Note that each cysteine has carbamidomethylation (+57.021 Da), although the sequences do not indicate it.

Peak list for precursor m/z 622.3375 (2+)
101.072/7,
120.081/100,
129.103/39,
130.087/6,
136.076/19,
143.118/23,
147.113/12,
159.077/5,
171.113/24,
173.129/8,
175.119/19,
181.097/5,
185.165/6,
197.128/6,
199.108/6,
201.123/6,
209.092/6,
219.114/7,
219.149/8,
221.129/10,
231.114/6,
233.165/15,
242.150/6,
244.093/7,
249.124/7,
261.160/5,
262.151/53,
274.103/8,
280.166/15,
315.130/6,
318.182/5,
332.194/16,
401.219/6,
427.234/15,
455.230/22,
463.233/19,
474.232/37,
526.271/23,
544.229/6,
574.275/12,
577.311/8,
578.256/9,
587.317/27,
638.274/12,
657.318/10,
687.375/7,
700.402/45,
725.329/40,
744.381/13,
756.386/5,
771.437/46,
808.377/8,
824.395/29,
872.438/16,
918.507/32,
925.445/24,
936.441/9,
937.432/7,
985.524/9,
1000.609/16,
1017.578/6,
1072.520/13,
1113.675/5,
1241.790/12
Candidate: EPVFALIPDSR
Estimated confidence: near certain, 99%
Molecular formula: C57H90N14O17
Observed mass: 1242.660 Da
Order not fixed by the main ion series: E1-P2, P8-D9
Assigned peaks:
Imm-F: 120.081
y1: 175.119
PV internal: 197.128
a2: 199.108
b2-H2O: 209.092
FA internal: 219.114
y2: 262.151
VFA internal: 318.182
b4-H2O: 455.230
y4: 474.232
b5-H2O: 526.271
y5: 587.317
y6: 700.402
y7: 771.437
y8: 918.507
y9: 1017.578

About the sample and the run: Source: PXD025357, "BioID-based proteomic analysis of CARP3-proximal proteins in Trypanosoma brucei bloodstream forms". Material from Trypanosoma brucei was analysed. Experimental condition: material: cells; time: bloodstream form. enzyme=trypsin. Acquisition instrument: Q Exactive. Fragment peaks have been charge-reduced to 1+ wherever their charge could be determined.